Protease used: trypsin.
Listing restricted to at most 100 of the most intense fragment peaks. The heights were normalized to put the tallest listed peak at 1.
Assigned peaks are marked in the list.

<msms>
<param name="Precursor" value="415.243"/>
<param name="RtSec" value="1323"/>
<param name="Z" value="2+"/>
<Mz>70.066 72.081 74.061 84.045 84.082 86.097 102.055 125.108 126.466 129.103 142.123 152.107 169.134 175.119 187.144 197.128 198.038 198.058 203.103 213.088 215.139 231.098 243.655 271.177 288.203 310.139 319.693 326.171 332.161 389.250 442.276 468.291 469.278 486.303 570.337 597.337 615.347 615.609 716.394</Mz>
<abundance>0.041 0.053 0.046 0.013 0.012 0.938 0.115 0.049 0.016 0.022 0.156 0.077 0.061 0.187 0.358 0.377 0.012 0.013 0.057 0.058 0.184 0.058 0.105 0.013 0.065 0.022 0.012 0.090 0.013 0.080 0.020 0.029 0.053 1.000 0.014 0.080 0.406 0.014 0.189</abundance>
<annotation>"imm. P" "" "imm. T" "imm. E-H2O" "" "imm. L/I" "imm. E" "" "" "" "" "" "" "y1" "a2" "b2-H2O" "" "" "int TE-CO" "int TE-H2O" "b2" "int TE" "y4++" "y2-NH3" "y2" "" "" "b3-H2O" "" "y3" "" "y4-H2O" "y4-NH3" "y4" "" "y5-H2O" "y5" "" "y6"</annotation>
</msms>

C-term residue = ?
R (arginine).

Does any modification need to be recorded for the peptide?
Negative.

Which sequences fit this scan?
LTEPTLR
Conf.: 99%

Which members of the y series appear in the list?
y1, y2, y3, y4, y5 and y6.

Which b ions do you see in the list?
b2.

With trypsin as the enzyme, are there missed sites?
The peptide contains none.